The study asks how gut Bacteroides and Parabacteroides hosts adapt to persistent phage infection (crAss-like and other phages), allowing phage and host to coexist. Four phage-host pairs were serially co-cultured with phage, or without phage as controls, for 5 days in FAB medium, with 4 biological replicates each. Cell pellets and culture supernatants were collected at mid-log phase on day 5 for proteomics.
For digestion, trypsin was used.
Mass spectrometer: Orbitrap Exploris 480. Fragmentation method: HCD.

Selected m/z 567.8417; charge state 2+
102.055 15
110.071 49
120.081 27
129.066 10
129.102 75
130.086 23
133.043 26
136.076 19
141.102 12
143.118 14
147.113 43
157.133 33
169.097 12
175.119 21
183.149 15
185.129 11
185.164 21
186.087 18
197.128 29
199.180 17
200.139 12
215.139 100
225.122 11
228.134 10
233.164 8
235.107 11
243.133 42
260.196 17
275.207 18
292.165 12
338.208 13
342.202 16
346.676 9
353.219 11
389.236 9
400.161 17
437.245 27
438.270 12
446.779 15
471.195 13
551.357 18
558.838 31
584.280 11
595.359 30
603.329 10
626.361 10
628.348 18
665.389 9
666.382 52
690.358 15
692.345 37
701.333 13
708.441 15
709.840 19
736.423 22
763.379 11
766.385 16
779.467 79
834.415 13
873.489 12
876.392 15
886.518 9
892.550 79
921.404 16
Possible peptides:
  EIILDLYKK (0.99)
PTMs: none
Chemical formula: C54H91N11O15
Theoretical neutral mass: 1133.6696 Da
Error: -0.7 ppm
Bond coverage: 7 of 8
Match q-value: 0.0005
Neutral mass: 1133.669 Da
Order not shown by the fragments: E1-I2
Peak labels: a1 (102.055), y1-H2O (129.102), y1-NH3 (130.086), immonium Y (136.076), y1 (147.113), a2 (215.139), b2-H2O (225.122), b2 (243.133), y2 (275.207), b3-H2O (338.208), internal ILD (342.202), y3 (438.270), y7++ (446.779), y4 (551.357), prec-H2O++ (558.838), y5 (666.382), y6 (779.467), y7 (892.550)
Looks chimeric with: NKPIAAIC(+57.02)AAPM(+15.99)MLGK (3+, m/z 567.97): b6 (595.359), y6 (692.345), b7 (708.441), y7 (763.379)